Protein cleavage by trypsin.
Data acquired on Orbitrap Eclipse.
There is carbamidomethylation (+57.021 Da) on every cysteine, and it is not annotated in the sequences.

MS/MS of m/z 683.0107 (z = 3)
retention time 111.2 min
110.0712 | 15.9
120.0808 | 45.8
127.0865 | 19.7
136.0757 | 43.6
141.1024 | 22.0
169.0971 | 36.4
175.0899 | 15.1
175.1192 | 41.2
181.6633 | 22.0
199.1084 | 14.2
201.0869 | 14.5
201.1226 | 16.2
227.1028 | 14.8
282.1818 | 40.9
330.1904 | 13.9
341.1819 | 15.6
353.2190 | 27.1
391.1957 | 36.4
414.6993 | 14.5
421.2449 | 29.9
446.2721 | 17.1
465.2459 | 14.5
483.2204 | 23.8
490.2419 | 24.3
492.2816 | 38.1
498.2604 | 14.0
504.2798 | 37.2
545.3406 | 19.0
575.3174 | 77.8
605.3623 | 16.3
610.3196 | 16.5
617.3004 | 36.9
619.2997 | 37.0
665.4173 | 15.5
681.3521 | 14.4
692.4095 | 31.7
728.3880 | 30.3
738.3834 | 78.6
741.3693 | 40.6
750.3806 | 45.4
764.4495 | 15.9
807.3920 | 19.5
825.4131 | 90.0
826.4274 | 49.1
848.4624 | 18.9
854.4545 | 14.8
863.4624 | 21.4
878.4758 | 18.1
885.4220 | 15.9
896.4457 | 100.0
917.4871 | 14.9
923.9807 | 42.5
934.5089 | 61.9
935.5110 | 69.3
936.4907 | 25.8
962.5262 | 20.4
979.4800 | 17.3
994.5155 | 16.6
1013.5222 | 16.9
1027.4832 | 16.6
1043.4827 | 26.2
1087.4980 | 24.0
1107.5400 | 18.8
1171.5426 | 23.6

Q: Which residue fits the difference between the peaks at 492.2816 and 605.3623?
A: Taking the difference yields 113.0807, in agreement with leucine or isoleucine (L/I), residue mass 113.0841.

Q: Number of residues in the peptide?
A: Length: 20 residues.

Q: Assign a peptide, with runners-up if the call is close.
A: [Gln->pyro-Glu]-QVLPALAAEGAM[Oxidation]ASYALSER - 99%

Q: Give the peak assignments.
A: 175.1192 -> y1+; 391.1957 -> y3+; 504.2798 -> y4+; 575.3174 -> y5+; 738.3834 -> y6+; 825.4131 -> y7+; 896.4457 -> y8+; 1043.4827 -> y9+; 1171.5426 -> y11+; 421.2449 -> b4+; 492.2816 -> b5+; 605.3623 -> b6+; 807.3920 -> y7-H2O+; 979.4800 -> y9-CH4SO+; 1107.5400 -> y11-CH4SO+; 282.1818 -> LPA internal; 353.2190 -> PALA internal; 136.0757 -> Y immonium
Probable second peptide in the scan: GRFEPPGIGTVGNAFVSALR, charge 3, m/z 682.37; its peaks: 446.2721 -> y4+; 490.2419 -> b4+; 545.3406 -> y5+; 692.4095 -> y6+; 741.3693 -> b7+; 854.4545 -> b8+; 934.5089 -> y9+